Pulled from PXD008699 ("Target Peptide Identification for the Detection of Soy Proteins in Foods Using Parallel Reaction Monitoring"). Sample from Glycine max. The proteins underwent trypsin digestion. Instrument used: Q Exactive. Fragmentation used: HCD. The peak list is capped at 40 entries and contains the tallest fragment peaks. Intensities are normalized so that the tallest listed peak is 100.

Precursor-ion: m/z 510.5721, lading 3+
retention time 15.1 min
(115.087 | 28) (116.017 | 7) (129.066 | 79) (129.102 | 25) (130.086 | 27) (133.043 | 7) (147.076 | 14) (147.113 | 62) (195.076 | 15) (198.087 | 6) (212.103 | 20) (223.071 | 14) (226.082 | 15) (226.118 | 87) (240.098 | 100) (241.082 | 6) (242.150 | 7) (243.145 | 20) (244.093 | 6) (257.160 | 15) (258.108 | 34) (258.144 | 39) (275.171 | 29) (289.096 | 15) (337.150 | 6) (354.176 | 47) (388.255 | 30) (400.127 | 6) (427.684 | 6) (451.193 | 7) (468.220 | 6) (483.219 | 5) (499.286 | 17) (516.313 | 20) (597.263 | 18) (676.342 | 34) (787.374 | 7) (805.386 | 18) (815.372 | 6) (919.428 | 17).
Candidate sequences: {"EQPQQNEC[Carbamidomethyl]QIQK": "99%"}
Modifications: carbamidomethylation on C8
Chemical formula: C61H100N20O24S
Error: +0.3 ppm
Explained intensity: 76%
Backbone bonds with an ion: 9 of 11
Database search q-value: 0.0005
Residues whose order the peaks leave open: E1-Q2, P3-Q4
Identified fragments:
129.102	y1-H2O
130.086	y1-NH3
133.043	imm. C(cam)
147.113	y1
226.082	internal NE-H2O
226.118	internal QP
240.098	b2-H2O
241.082	b2-NH3
242.150	internal QI
244.093	internal NE
257.160	y2-H2O
258.108	b2
258.144	y2-NH3
275.171	y2
289.096	internal C[Carbamidomethyl]Q
337.150	b3-H2O
354.176	internal QPQ
388.255	y3
468.220	internal PQQN
483.219	b4
499.286	y4-NH3
516.313	y4
597.263	internal PQQNE
676.342	y5
787.374	y6-H2O
805.386	y6
919.428	y7